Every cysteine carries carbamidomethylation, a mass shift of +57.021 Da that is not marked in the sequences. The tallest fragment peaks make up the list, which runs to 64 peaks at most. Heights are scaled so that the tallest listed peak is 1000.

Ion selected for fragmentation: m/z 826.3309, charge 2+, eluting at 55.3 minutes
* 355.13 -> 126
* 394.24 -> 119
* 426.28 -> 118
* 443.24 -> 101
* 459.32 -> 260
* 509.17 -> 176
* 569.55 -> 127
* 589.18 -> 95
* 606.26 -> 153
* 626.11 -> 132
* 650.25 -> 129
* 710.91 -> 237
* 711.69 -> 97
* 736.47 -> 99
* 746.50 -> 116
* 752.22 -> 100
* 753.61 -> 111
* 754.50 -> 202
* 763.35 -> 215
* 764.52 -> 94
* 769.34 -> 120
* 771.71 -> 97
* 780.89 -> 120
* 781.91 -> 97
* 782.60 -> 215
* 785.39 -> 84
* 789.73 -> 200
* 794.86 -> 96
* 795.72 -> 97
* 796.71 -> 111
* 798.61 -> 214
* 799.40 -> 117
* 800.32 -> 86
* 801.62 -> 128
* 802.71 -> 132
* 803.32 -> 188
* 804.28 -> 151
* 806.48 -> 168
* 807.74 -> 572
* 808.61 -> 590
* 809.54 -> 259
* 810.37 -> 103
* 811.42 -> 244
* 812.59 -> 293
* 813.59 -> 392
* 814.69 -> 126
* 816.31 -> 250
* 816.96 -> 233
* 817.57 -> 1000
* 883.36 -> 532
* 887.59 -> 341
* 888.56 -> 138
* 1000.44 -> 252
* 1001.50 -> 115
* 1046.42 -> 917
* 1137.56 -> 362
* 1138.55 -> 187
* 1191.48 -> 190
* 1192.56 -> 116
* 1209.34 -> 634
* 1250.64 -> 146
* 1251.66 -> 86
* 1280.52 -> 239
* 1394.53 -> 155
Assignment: CPNAYYTCIDCSK
ID confidence: 0.99
PTMs: only the fixed ones; Formula: C68H102N18O24S3; Calculated mass: 1650.6477 Da; Precursor error: -0.2 ppm; Share of listed intensity explained: 36%; Cleavages seen: 8 of 12; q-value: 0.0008; From protein: UPF0743 protein YCR087C-A (YCR087C-A, P37263); Protein positions: 25-37; Observed mass: 1650.647 Da; Order not shown by the fragments: T7-I9, C11-K13
Peak annotations: y3 (394.24), y4 (509.17), y7 (883.36), y8 (1046.42), y9 (1209.34), y10 (1280.52), y11 (1394.53), y12 2+ (746.50), b4 (443.24), b5 (606.26), b6 (769.34), y9-H2O (1191.48), b3-NH3 (355.13), b5-NH3 (589.18), b6-NH3 (752.22), parent-H2O 2+ (817.57), y9-H2O isotope (1192.56)

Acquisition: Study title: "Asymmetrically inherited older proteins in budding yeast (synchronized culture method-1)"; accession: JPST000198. Derived from Saccharomyces cerevisiae. Experimental condition: material: daughter cells; treatment: alpha-factor synchronization; time: one cell cycle after G1 release; fraction: fraction 8. Peptides were generated by digestion with trypsin. The instrument in this experiment was LTQ Orbitrap. Fragment tolerance: 0.5 m/z.